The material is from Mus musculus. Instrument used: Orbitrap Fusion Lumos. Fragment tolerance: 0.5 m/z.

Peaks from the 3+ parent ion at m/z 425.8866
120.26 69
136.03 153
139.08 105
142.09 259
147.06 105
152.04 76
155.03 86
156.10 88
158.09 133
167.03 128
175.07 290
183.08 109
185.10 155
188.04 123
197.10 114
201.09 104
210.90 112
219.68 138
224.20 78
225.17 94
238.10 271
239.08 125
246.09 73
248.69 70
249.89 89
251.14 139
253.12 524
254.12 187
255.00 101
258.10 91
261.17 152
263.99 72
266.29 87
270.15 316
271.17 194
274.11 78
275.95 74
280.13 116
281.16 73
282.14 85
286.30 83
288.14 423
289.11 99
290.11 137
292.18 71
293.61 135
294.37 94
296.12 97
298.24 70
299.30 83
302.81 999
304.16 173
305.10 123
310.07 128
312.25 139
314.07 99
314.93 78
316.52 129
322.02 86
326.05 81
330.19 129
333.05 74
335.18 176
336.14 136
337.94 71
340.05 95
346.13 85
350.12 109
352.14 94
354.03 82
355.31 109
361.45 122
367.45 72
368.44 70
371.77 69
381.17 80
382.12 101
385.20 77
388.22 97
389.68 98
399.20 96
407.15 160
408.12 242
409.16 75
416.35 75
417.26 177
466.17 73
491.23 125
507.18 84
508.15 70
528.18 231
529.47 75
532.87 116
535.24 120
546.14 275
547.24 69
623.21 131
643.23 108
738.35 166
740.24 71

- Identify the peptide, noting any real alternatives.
  LRPVS[Phospho]PEEIR
Probability correct: 99%
Other possibilities: none found

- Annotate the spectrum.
  y1-NH3 158.09, y1 175.07, b2-NH3 253.12, b2 270.15, y2 288.14, b7-H3PO4 2+ 381.17, y3-H2O 399.20, y3 417.26, b4 466.17, y5 643.23

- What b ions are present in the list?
  b2 and b4.

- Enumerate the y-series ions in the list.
  y1, y2, y3 and y5.

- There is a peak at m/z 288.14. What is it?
  m/z: 288.14 | Ion: y2 | Description: the last 2 residues (IR), charge 1+

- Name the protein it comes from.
  Protein spire homolog 1 (Spire1, Q52KF3), residues 225 to 234.